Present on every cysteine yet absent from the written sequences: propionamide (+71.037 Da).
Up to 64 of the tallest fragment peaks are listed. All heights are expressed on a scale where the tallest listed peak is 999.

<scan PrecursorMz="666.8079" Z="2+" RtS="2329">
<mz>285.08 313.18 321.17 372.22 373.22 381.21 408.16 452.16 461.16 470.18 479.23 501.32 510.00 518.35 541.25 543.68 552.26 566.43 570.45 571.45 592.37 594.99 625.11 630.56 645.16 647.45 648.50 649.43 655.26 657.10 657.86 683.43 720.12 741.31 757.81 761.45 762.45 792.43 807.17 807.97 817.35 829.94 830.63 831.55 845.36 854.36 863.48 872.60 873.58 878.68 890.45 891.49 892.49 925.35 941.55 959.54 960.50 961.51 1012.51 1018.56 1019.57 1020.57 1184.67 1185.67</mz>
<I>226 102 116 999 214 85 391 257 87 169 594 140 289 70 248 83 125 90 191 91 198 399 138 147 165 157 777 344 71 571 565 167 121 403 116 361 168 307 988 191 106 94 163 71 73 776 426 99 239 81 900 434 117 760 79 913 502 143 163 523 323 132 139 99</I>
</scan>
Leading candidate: (pyro)-QGETAAEAIASCK
Assignment confidence: 0.99
Modifications: cyclisation to pyroglutamate on the N-terminus | Formula: C54H89N15O22S | Calculated mass: 1331.6027 Da | Mass error: -1.1 ppm | Intensity explained: 28% | Bond coverage: 7 of 12 | Order taken from the database: Q1-E3, T4-A5, E7-A8, C12-K13
Assignments: 321.17 = y(2), 408.16 = y(3), 479.23 = y(4), 592.37 = y(5), 792.43 = y(7), 863.48 = y(8), 518.35 = y(10)^2+, 470.18 = b(5), 541.25 = b(6), 741.31 = b(8), 854.36 = b(9), 925.35 = b(10), 1012.51 = b(11), 845.36 = y(8)-18, 381.21 = b(4)-18, 452.16 = b(5)-18

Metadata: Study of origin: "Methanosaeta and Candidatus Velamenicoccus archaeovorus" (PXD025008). Sample details: run type: fraction series; organism: Methanosaeta and Candidatus Velamenicoccus archaeovorus (enrichment culture); material: cells; medium: methanogenic medium with limonene as carbon source; fraction: gel slice 10. Protease used: trypsin. Spectra were acquired by CID fragmentation; the instrument was LTQ Orbitrap Velos. The fragment scans are low resolution (about ±0.5 m/z).